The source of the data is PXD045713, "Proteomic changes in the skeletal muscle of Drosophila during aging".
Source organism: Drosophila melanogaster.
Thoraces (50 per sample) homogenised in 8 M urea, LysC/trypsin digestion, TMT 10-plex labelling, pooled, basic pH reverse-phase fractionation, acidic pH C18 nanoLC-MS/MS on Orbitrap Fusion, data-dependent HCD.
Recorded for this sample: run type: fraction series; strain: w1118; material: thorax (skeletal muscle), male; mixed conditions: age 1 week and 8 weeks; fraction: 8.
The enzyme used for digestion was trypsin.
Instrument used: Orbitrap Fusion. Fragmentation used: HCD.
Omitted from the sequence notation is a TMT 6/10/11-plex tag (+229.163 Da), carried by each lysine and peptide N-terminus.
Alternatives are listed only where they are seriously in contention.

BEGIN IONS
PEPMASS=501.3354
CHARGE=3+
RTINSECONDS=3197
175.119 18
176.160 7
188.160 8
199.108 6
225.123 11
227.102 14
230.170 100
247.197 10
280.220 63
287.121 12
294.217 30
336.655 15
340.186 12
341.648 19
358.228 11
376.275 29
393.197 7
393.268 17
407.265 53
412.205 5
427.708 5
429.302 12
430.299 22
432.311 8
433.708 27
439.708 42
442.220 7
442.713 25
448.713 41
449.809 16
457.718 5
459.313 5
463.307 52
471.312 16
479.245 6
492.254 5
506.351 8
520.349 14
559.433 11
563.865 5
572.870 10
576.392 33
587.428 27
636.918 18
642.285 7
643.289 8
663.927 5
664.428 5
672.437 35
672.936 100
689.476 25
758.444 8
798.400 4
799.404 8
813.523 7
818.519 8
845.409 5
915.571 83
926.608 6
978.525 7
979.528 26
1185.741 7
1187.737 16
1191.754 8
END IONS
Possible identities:
  KPELLSK - 99%
Formula: C61[13C]12H127N12[15N]3O17; Explained intensity: 40%; Bond coverage: 6 of 6; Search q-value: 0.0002; Organism: Drosophila melanogaster
Annotation:
376.275	y1+
463.307	y2+
576.392	y3+
689.476	y4+
818.519	y5+
915.571	y6+
587.428	b1+
294.217	b1++
813.523	b3+
407.265	b3++
926.608	b4+
520.349	b5++
563.865	b6++
559.433	a1+
340.186	internal PEL
230.170	intact tag